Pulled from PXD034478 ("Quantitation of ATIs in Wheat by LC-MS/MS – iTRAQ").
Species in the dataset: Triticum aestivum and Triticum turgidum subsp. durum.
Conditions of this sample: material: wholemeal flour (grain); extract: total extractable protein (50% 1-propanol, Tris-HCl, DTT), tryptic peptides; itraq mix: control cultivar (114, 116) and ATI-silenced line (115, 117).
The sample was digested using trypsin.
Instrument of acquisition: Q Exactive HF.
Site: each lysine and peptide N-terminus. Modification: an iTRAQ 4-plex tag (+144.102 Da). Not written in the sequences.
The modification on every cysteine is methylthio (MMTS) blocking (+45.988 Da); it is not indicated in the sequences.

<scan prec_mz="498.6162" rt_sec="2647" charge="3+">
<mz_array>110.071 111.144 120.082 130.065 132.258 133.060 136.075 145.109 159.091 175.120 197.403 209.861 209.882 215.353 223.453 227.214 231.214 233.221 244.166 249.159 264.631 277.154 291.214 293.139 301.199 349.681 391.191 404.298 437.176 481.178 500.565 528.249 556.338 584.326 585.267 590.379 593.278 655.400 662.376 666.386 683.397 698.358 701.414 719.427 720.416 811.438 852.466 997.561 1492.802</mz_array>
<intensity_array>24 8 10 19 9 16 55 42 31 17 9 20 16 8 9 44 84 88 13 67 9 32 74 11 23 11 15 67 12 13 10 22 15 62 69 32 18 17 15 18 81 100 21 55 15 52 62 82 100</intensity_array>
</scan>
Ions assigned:
175.120 → y1
391.191 → y3
528.249 → y4
264.631 → y4++
585.267 → y5
293.139 → y5++
698.358 → y6
349.681 → y6++
811.438 → y7
301.199 → b2
584.326 → b4
683.397 → b5
556.338 → a4
655.400 → a5
110.071 → immonium H
159.091 → immonium W
145.109 → intact tag
Likeliest peptide: GVPWVILGHSER
Probability correct: 99%
Theoretical neutral mass: 1492.8272 Da
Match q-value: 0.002
Observed mass: 1492.827 Da
Cleavage: one end was not made by the enzyme
Order taken from the database: G1-V2, P3-W4, S10-E11